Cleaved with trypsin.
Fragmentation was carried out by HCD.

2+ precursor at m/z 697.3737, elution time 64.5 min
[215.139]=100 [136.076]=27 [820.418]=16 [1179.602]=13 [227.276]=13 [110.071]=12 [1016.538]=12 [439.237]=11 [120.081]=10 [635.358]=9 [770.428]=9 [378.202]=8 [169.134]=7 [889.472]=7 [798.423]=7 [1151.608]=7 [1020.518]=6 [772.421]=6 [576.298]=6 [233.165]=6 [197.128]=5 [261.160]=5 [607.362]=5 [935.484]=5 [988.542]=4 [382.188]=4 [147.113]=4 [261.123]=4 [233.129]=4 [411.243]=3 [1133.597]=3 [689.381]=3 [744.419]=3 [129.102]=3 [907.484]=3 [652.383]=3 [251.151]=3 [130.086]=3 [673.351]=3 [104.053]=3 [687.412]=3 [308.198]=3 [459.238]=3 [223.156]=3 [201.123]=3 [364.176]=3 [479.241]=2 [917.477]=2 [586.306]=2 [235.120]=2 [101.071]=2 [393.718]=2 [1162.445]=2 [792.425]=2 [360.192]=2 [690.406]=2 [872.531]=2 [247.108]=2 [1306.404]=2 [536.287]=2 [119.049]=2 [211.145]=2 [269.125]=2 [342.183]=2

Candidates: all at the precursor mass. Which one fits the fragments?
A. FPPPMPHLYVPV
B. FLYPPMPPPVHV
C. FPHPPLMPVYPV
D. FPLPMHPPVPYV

C, namely FPHPPLMPVYPV. b and y ions matched in the spectrum: 6 for A, 2 for B, 11 for C and 6 for D.

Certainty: confident
Ion assignments: 215.14 is y2, 136.08 is Imm-Y, 820.42 is b7, 1179.60 is b10, 110.07 is Imm-H, 1016.54 is b9, 439.24 is internal PPLM, 120.08 is Imm-F, 635.36 is internal PPLMPV, 378.20 is y3, 889.47 is a8, 1151.61 is a10, 576.30 is b5, 197.13 is y2-H2O, 988.54 is a9, 382.19 is b3, 261.12 is internal YP, 233.13 is internal YP-CO, 689.38 is b6, 673.35 is internal PHPPLM, 104.05 is Imm-M, 308.20 is internal PPL, 459.24 is b8++, 364.18 is b3-H2O, 479.24 is b4, 917.48 is b8, 235.12 is internal PH, 792.43 is a7, 360.19 is y3-H2O, 536.29 is internal PPLMP, 211.15 is internal PL, 342.18 is internal PLM